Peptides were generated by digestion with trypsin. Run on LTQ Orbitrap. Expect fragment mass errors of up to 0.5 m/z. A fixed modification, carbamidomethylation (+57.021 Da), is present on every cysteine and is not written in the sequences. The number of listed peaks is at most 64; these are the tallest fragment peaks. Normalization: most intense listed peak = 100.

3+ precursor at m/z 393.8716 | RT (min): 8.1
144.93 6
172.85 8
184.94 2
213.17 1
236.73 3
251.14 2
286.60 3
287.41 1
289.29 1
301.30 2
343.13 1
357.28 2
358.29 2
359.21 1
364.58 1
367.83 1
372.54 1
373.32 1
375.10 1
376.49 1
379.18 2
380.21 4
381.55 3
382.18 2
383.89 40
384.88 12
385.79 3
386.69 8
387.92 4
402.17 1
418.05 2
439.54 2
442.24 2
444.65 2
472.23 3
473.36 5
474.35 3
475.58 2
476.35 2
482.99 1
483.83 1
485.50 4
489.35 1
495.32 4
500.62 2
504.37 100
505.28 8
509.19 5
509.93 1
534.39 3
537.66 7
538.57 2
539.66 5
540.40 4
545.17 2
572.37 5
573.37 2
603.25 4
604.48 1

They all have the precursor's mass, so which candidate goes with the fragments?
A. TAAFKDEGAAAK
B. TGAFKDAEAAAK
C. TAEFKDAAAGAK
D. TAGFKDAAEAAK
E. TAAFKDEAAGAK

D, that is, TAGFKDAAEAAK. Matching b and y ions: 6 for A, 7 for B, 8 for C, 11 for D and 5 for E.

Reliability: 0.99
Peaks accounted for: y10++ (504.37), b2 (172.85)